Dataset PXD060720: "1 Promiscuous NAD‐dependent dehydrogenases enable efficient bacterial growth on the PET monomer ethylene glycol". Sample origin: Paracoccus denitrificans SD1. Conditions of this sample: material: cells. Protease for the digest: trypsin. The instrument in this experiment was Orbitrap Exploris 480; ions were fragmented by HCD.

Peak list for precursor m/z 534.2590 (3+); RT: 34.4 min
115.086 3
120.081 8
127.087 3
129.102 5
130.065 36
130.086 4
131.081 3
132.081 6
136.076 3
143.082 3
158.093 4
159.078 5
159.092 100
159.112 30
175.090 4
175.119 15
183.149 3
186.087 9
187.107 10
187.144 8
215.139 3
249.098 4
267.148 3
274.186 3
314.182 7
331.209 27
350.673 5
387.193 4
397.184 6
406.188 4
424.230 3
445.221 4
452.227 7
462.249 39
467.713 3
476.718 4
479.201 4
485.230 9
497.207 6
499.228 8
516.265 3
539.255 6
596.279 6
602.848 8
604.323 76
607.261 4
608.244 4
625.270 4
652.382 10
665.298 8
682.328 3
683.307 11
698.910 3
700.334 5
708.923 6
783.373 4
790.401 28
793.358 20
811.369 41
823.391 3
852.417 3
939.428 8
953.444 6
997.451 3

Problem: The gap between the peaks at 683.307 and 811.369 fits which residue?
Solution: A gap of 128.062 fits glutamine (Q), residue mass 128.059.

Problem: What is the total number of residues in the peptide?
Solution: 15 residues.

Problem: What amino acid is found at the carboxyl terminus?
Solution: Arginine, i.e. R.

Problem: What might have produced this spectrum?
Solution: SVQHSGSQWAAMGVR
Confidence in the match: secure, 99%

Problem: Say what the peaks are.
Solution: 159.092 imm. W, 604.323 y6+, 811.369 b8+, 462.249 y4+, 159.112 a2+, 790.401 y7+, 331.209 y3+, 793.358 b8-H2O+, 175.119 y1+, 683.307 b7+, 187.107 b2+, 499.228 b9++, 665.298 b7-H2O+, 452.227 b4+, 314.182 y3-NH3+, 539.255 b5+, 596.279 b6+, 397.184 b8-H2O++, 445.221 y4-NH3+, 158.093 y1-NH3+, 783.373 a8+, 387.193 y7-NH3++, 406.188 b8++, 516.265 y5-NH3+, 143.082 internal AA, 115.086 internal AA-CO, 997.451 b9+, 424.230 a4+, 267.148 y5++, 274.186 y2+

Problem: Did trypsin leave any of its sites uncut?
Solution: Missed cleavages: none.

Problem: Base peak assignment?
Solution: The ion observed at m/z 159.092 is imm. W. It represents the immonium ion of tryptophan.